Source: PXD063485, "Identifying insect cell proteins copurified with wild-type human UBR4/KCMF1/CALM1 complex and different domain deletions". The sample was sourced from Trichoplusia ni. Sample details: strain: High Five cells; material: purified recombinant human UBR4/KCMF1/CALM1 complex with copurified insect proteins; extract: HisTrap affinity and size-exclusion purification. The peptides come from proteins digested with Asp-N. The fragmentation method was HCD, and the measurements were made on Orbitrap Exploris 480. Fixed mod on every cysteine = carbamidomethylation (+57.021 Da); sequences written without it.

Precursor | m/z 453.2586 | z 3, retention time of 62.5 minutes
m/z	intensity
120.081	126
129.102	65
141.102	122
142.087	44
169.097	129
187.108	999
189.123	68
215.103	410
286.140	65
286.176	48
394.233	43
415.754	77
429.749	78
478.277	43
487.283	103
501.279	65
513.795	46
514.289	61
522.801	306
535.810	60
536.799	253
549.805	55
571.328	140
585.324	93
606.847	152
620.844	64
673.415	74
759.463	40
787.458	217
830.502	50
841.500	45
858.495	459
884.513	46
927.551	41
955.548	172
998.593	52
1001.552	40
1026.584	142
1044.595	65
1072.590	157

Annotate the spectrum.
y2 +AV	189.123
y3 +P	286.176
b2 +DV	215.103
b3 +A	286.140
b9	1001.552
b9²⁺	501.279
b10 +A	1072.590
b10²⁺	536.799
b11²⁺ +P	585.324
b12²⁺ +A	620.844
a2	187.108
a10	1044.595
int AP-CO	141.102
int AP	169.097
imm. F	120.081

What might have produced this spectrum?
DVANKRIGFAPAV
Certainty: firm, 99%

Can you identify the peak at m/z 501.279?
For m/z 501.279, the assignment is b9²⁺: the first 9 residues (DVANKRIGF), charge 2+.

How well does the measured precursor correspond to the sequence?
Referenced to the computed m/z of 453.2577, the error is +1.9 ppm.

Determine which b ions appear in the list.
b2, b3, b9, b10, b11 and b12.